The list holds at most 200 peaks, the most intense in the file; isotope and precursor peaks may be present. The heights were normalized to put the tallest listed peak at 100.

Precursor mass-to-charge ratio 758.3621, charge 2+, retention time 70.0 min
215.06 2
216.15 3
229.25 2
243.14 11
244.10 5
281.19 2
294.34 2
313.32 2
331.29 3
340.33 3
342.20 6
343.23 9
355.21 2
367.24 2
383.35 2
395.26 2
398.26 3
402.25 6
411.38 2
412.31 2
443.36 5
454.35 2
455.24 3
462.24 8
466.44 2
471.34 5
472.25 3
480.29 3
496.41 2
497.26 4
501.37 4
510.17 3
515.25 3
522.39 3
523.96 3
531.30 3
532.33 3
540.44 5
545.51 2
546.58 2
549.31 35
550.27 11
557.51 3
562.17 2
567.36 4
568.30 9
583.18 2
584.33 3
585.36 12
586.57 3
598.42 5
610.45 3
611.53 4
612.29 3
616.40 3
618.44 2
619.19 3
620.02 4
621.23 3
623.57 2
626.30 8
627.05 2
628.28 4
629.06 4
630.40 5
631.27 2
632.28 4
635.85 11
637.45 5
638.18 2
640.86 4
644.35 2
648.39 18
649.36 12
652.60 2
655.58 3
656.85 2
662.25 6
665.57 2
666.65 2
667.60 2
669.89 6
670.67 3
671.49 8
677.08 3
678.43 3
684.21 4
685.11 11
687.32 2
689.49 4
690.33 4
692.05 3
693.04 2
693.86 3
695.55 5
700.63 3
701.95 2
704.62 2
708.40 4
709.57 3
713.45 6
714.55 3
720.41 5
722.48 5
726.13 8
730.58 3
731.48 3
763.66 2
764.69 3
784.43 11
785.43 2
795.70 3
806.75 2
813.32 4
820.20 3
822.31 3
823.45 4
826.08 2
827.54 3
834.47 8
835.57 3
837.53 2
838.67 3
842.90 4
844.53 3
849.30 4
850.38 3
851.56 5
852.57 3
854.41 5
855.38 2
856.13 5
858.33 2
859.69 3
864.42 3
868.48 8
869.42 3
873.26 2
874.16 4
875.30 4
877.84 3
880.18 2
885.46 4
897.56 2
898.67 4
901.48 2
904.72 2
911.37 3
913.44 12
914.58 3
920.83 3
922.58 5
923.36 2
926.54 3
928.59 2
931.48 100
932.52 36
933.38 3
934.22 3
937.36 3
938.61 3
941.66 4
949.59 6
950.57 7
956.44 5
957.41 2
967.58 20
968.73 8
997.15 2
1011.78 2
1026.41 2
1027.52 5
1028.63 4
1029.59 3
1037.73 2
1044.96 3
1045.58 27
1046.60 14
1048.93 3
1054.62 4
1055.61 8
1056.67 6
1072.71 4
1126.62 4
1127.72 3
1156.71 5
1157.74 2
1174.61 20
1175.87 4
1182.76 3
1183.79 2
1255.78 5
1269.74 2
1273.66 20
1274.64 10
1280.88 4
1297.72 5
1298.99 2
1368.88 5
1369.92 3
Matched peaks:
ion	m/z
y4	462.24
y5	549.31
y6	648.39
y8	834.47
y9	931.48
y10	1045.58
y11	1174.61
y12	1273.66
b2	243.14
b3	342.20
b4	471.34
b5	585.36
b8	868.48
b9	967.58
b10	1054.62
b11	1182.76
b12	1297.72
b13++	685.11
y5-H2O	531.30
y6-H2O	630.40
y9-H2O	913.44
y10-H2O	1027.52
b5-H2O	567.36
b5-NH3	568.30
a4	443.36
y5 M+1	550.27
y8 M+1	835.57
b8 M+1	869.42
y9-H2O M+1	914.58
y9 M+1	932.52
b9 M+1	968.73
y10-H2O M+1	1028.63
y10 M+1	1046.60
b11 M+1	1183.79
y12 M+1	1274.64
Sequence: IEVENPADVSKDAE
Est. probability: 0.99
PTMs: none; Molecular formula: C63H102N16O27; Monoisotopic mass: 1514.7100 Da; Mass error: -0.3 ppm; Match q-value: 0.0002; Protein: Ribosomal protein arginine N-methyltransferase rmt3 (rmt3, O13648); Residues: 160-173; Precursor neutral mass: 1514.710 Da

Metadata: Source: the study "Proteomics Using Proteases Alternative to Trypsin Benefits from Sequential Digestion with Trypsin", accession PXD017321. The sample was sourced from Schizosaccharomyces pombe OY26. Conditions of this sample: strain: oy26; material: whole cell lysate; extract: in-gel digest with GluC. Cleavage enzyme: Glu-C. The fragmentation method was CID, and the measurements were made on LTQ Orbitrap Elite. The fragment scans are low resolution (about ±0.5 m/z).